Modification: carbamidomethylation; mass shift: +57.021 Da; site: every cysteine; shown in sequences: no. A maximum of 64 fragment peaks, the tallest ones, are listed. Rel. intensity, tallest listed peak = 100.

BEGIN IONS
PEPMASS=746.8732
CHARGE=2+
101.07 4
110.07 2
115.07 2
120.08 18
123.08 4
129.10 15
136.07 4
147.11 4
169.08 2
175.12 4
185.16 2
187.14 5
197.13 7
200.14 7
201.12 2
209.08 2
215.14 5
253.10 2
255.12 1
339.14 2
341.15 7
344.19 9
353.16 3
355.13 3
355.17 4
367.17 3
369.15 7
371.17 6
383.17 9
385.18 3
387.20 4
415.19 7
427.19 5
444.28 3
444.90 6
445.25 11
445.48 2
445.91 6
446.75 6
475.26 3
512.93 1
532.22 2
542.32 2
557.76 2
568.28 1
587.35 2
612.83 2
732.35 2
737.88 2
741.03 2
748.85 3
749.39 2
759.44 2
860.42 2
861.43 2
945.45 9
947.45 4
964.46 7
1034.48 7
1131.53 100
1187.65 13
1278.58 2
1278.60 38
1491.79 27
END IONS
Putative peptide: ITFPSSQQEAQTR (prob. 99%)
Modified residues: none; Cleavages seen: 8 of 12; Protein: Chromosome transmission fidelity protein 18 homolog (Chtf18, Q8BIW9); Protein's organism: Mus musculus
Annotated peaks:
1131.53  y10
1278.60  y11
120.08  immonium F
344.19  b3-H2O
197.13  b2-H2O
1034.48  y9
215.14  b2
187.14  a2
101.07  immonium Q
387.20  y3-NH3
947.45  y8
175.12  y1
475.26  y4
732.35  y6
861.43  y7 iso1
860.42  y7
557.76  y10-NH3++

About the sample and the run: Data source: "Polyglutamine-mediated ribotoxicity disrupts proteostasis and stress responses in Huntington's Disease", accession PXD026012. Species listed for the study: Homo sapiens and Mus musculus. Conditions of this sample: method: HCD, Orbitrap MS/MS peak list (MaxQuant). Digest: trypsin. Fragment peaks have been charge-reduced to 1+ wherever their charge could be determined.